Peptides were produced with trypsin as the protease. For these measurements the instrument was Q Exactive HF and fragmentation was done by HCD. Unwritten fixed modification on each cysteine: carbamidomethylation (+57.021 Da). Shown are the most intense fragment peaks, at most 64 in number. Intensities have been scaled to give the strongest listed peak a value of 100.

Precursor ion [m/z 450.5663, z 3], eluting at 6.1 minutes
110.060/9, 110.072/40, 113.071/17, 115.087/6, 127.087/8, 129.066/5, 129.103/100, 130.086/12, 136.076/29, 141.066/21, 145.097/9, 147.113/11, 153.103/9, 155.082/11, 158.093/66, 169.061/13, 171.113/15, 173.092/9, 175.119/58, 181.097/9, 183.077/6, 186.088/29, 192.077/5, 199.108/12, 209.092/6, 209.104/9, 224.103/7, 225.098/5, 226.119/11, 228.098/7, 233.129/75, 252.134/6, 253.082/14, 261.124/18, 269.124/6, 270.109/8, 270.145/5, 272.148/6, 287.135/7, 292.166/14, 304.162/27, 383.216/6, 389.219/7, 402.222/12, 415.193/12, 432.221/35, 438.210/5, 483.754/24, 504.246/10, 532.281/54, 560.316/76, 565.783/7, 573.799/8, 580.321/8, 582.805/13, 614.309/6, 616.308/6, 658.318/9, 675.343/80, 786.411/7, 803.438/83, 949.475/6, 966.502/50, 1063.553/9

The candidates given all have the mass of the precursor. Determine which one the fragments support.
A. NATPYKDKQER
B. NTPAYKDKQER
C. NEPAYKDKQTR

A, i.e. NATPYKDKQER. Count of matched b and y ions: 14 for A, 9 for B and 1 for C.

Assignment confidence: very high
Assignments: 136.08 [imm Y], 145.10 [int. AT-CO], 155.08 [int. AT-H2O], 158.09 [a2], 169.06 [b2-NH3], 171.11 [int. TP-CO], 173.09 [int. AT], 175.12 [y1], 181.10 [int. TP-H2O], 186.09 [b2], 199.11 [int. TP], 233.13 [int. PY-CO], 252.13 [int. ATP-H2O], 261.12 [int. PY], 269.12 [b3-H2O], 270.11 [b3-NH3], 270.15 [int. ATP], 272.15 [y4-NH3++], 287.14 [b3], 292.17 [int. YK], 304.16 [y2], 389.22 [int. PYK], 402.22 [y6++], 415.19 [y3-NH3], 432.22 [y3], 483.75 [y7++], 504.25 [int. PYKD], 532.28 [y8++], 560.32 [y4], 573.80 [y9-H2O++], 582.81 [y9++], 658.32 [b6-NH3], 675.34 [b6], 786.41 [y6-NH3], 803.44 [y6], 949.48 [y7-NH3], 966.50 [y7], 1063.55 [y8]